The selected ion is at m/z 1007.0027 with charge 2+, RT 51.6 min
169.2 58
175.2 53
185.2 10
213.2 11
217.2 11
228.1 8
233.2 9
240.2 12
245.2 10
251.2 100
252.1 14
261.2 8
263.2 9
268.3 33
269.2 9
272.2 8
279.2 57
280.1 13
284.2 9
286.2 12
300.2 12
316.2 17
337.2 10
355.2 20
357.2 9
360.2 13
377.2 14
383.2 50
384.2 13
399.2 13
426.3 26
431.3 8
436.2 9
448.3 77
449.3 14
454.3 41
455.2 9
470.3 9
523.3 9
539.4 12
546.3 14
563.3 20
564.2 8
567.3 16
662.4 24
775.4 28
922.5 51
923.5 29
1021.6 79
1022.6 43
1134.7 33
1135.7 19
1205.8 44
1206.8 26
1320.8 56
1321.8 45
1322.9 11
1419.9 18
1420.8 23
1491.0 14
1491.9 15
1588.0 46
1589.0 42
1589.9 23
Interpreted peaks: 251.2 a2; 1021.6 y9; 448.3 y4; 279.2 b2; 1320.8 y12; 175.2 y1; 922.5 y8; 1588.0 y15; 1321.8 y12 13C; 1205.8 y11; 1022.6 y9 13C; 1589.0 y15 13C; 1134.7 y10; 923.5 y8 13C; 775.4 y7; 1206.8 y11 13C; 426.3 b3; 662.4 y6; 563.3 y5; 1135.7 y10 13C; 1419.9 y13; 1491.9 y14 13C; 1491.0 y14; 546.3 y5-NH3; 449.3 y4 13C; 377.2 y3; 360.2 y3-NH3; 523.3 b4; 431.3 y4-NH3; 272.2 y2-H2O; 564.2 y5 13C; 261.2 b2-H2O
Proposed peptide: DYFPAVDAIVFLVDASDR
Match probability: 99%
Other candidates: nothing close
Modifications: none; Calculated monoisotopic mass: 2011.9891 Da; Mass error: +0.9 ppm; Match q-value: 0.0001; Protein match: small monomeric GTPase (409613, A0A7M7GQI6); Organism: Apis mellifera; Observed mass: 2011.991 Da; Order not fixed by the main ion series: D1-Y2, S16-D17

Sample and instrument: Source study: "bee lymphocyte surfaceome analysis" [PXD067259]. The analysed material came from Apis mellifera. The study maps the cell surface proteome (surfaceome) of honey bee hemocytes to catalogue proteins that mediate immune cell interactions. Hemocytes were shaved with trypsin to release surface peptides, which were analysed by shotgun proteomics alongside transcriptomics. Sample details: material: hemocytes; extract: cell-surface tryptic shaving peptides. The protease used was trypsin. Fragmentation: HCD; instrument: Orbitrap Exploris 240. Fragment tolerance: 0.5 m/z.